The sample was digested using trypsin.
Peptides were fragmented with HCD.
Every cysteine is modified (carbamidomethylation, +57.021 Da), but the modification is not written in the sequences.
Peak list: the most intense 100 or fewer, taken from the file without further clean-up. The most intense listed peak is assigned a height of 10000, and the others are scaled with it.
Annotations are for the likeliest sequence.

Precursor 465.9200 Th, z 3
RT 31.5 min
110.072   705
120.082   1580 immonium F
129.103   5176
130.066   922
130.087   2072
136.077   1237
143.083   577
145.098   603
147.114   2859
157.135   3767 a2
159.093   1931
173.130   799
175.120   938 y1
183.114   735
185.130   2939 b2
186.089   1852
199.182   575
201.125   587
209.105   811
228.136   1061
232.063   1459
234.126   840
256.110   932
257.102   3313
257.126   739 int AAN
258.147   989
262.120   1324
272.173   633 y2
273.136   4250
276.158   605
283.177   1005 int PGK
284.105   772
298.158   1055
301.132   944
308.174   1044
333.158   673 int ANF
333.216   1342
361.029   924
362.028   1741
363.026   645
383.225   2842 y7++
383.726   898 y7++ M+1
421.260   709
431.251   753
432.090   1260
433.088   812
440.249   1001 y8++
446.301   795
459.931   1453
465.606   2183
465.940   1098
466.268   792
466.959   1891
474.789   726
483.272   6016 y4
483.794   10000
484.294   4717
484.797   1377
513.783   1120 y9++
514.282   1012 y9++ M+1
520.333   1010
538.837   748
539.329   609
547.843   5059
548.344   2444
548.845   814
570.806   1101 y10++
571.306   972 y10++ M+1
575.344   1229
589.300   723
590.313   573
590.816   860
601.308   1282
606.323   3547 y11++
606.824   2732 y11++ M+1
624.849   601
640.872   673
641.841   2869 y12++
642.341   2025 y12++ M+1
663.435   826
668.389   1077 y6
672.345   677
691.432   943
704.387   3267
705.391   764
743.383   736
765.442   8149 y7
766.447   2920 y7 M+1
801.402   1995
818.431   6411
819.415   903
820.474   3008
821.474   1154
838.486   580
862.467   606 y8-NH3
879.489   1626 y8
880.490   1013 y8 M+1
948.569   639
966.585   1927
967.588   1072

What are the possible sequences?
LAANFNPGKPNPR
Reliability: probable, 90%
Other candidates: none found